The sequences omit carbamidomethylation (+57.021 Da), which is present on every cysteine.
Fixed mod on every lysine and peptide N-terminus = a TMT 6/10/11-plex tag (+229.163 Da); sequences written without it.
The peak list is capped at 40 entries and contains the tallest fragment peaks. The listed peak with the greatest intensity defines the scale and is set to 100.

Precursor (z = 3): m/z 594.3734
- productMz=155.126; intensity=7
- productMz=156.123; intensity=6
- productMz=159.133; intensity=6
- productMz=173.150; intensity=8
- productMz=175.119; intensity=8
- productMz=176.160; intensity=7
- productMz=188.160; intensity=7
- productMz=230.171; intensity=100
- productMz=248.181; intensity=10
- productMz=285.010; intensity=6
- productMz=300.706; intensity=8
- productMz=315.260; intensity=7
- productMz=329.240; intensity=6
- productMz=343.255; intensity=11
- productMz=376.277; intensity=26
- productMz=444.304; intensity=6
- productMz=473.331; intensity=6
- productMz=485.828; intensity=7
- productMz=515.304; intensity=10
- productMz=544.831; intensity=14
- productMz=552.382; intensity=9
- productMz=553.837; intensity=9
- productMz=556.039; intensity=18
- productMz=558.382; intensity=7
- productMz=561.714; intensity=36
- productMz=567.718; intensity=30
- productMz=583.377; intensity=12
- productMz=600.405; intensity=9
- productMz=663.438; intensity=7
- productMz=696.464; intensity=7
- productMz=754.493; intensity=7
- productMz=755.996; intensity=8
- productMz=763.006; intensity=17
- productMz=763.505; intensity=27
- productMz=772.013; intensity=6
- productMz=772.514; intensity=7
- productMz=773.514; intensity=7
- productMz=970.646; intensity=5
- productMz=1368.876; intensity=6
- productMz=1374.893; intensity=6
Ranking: {"LTRIPS(ph)AKK": "99%"}
Modified residues: phosphorylation on S6; Molecular formula: C69[13C]12H145N17[15N]3O21P; Calculated monoisotopic mass: 1780.0944 Da; Share of listed intensity explained: 46%; Bond coverage: 4 of 8; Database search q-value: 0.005
Interpreted peaks:
230.171,intact tag
300.706,b3^2+
315.260,a1
343.255,b1
376.277,y1
444.304,b2
485.828,y5-98^2+
561.714,precursor-98^3+
583.377,b3-17
600.405,b3
696.464,b4-17
970.646,y5-98

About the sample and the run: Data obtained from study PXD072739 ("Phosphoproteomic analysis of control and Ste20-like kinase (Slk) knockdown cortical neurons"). Biological source: Mus musculus. Recorded for this sample: material: cultured cortical neurons; time: 14-15 days in vitro; medium: Basal Medium Eagle with B-27, FBS, glucose, L-glutamine; extract: phosphopeptide enrichment; mixed conditions: control vector (channels 126-128C) and Slk knockdown shRNA (channels 129N-131). Digest: trypsin. Instrument used: Q Exactive. Fragmentation used: HCD.